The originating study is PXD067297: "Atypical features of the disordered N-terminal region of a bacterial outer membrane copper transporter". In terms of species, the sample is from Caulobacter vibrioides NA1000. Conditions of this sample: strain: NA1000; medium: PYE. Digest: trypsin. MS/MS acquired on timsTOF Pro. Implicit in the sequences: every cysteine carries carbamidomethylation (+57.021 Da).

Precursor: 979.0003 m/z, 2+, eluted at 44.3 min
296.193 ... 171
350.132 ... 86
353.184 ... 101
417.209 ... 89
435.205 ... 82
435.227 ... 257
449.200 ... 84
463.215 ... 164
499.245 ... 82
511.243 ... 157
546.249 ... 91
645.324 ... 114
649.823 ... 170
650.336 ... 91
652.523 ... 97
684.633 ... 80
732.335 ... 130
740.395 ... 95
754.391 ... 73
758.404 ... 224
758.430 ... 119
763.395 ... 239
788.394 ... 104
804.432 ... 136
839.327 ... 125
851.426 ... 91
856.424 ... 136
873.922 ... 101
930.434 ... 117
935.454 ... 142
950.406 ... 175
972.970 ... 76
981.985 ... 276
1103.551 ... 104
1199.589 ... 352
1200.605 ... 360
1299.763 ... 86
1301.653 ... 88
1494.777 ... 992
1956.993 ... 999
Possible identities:
1. FSDIPVVPTDVPTDGQ(+0.98)IR [tentative]
Neutral mass: 1955.986 Da
Ions assigned:
* 1199.589 = y11
* 649.823 = y12^2
* 1494.777 = y14
* 804.432 = y15^2
* 350.132 = b3
* 463.215 = b4
* 758.404 = b7
* 740.395 = b7-H2O
* 296.193 = internal PVV